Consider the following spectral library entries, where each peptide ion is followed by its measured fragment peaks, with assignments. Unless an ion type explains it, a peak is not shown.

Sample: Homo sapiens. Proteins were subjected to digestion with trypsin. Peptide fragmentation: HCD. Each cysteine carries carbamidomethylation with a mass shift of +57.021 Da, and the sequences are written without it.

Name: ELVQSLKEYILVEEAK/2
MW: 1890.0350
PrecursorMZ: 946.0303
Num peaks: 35
101.072 263 imm Q
102.056 101 a1
129.103 999 y1-H2O
130.087 303 y1-NH3
136.076 728 imm Y
147.113 709 y1
200.141 92 y2-H2O
201.125 242 y2-NH3
213.160 93 int. LV
215.140 641 a2
216.100 166 int. QS
218.150 477 y2
225.125 170 b2-H2O
228.136 327 int. VQ
243.134 700 b2
324.192 185 b3-H2O
329.183 307 y3-H2O
347.197 83 y3
458.225 196 y4-H2O
476.234 388 y4
575.306 304 y5
688.388 286 y6
824.961 227 y14^2+
825.459 269 y14^2+ M+1
927.502 94 b8
937.020 105 precursor-H2O^2+
937.527 448 precursor-NH3^2+
964.533 247 y8
1090.580 180 b9
1093.574 274 y9
1203.652 184 b10
1204.651 240 y10-NH3
1221.675 263 y10
1421.768 270 y12
1422.767 281 y12 M+1
Conf.: 99%

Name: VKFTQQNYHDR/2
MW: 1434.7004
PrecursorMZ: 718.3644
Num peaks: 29
101.071 186 imm Q
110.072 188 imm H
120.081 190 imm F
175.120 845 y1
211.145 79 b2-NH3
228.172 363 b2
230.112 45 int. TQ
257.125 55 int. QQ
272.136 66 y2-H2O
290.145 173 y2
357.227 75 b3-H2O
375.239 244 b3
427.204 229 y3
472.210 78 y7-NH3^2+
531.242 145 y8^2+
590.267 155 y4
596.265 57 y9-NH3^2+
604.779 288 y9^2+
660.312 57 y10-NH3^2+
668.823 487 y10^2+
704.311 337 y5
709.356 75 precursor-H2O^2+
709.847 175 precursor-NH3^2+
832.373 515 y6
943.390 141 y7-NH3
960.430 427 y7
1061.477 930 y8
1191.517 136 y9-NH3
1208.551 999 y9
Conf.: 99%